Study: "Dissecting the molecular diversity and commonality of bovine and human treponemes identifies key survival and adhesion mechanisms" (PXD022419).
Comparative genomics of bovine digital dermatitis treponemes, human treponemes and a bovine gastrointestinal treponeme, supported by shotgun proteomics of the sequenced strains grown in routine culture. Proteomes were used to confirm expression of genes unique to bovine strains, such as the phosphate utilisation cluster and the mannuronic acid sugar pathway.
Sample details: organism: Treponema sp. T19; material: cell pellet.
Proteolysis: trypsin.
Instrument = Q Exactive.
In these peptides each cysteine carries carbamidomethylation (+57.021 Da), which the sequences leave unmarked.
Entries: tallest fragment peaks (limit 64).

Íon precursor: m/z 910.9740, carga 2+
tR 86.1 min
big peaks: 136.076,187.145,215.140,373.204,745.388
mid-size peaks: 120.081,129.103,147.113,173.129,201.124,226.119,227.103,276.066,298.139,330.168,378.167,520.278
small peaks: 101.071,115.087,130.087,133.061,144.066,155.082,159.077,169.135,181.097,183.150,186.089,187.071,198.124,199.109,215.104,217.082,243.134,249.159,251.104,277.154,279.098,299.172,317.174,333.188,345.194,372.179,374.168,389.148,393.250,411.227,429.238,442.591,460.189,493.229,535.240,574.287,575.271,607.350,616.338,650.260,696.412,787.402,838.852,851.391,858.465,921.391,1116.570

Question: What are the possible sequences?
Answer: {"TIVDYIEEIPQFPEK": "secure"}

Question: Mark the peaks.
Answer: 147.113 = y1 | 373.204 = y3 | 520.278 = y4 | 745.388 = y6 | 858.465 = y7 | 1116.570 = y9 | 215.140 = b2 | 429.238 = b4 | 129.103 = y1-H2O | 130.087 = y1-NH3 | 411.227 = b4-H2O | 574.287 = b5-H2O | 187.145 = a2 | 198.124 = PQ-CO internal | 199.109 = PE-CO internal | 215.104 = VD internal | 226.119 = PQ internal | 227.103 = PE internal | 243.134 = IE internal | 249.159 = YI-CO internal | 251.104 = DY-CO internal | 277.154 = YI internal | 279.098 = DY internal | 372.179 = IEE internal | 378.167 = VDY internal | 535.240 = YIEE internal | 101.071 = immonium Q | 120.081 = immonium F | 136.076 = immonium Y

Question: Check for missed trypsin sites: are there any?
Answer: No missed cleavages.

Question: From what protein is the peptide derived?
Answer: HDOD domain-containing protein (HMPREF9195_00909, A0AA87TF59, Treponema medium), residues 230 to 244.

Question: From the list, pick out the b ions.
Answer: b2 and b4.

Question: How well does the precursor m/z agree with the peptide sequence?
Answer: Theory gives m/z 910.9695; the error is then +5.0 ppm.